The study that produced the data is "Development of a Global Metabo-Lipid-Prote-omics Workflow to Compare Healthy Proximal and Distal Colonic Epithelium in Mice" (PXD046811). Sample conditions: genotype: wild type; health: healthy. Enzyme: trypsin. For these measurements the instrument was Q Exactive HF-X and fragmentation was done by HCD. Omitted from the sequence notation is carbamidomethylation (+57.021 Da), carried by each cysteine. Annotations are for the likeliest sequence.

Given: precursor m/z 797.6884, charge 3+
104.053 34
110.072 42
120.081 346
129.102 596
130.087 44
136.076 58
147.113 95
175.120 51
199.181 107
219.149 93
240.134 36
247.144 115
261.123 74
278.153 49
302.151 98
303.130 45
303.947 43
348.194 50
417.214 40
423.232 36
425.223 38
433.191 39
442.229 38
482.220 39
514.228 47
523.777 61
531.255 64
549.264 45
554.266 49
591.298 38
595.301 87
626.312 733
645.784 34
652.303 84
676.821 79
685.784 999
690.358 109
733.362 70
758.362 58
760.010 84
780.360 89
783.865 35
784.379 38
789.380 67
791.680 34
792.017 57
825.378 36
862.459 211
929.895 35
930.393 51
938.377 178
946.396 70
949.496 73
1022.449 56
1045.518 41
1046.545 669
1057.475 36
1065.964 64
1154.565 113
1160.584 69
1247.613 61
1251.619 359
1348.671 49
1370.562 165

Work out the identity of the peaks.
147.113: y1 +K, 278.153: y2 +M, 425.223: y3 +F, 554.266: y4 +E, 946.396: y7 +NYD, 645.784: y10 2+ +SEK, 929.895: y14 2+, 1022.449: y16 2+ +GK, 1065.964: y17 2+ +S, 760.010: y18 3+ +F, 261.123: b2 +[Acetyl]-AF, 825.378: b7, 780.360: b13 2+, 129.102: y1-H2O, 130.087: y1-NH3, 791.680: prec-H2O 3+, 792.017: prec-NH3 3+, 104.053: imm. M, 120.081: imm. F, 136.076: imm. Y, 930.393: y14 2+ iso1

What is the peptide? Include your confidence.
[Acetyl]-AFSGKYEFESEKNYDEFMK
How sure: confident
Further peaks fit a co-eluting peptide: VFTSNPSPAVLCFR/2 at m/z 797.91, with 175.120: y1, 247.144: b2, 348.194: b3, 482.220: y3, 549.264: b5, 595.301: y4, 862.459: y7, 949.496: y8, 1046.545: y9, 1160.584: y10, 1247.613: y11, 1348.671: y12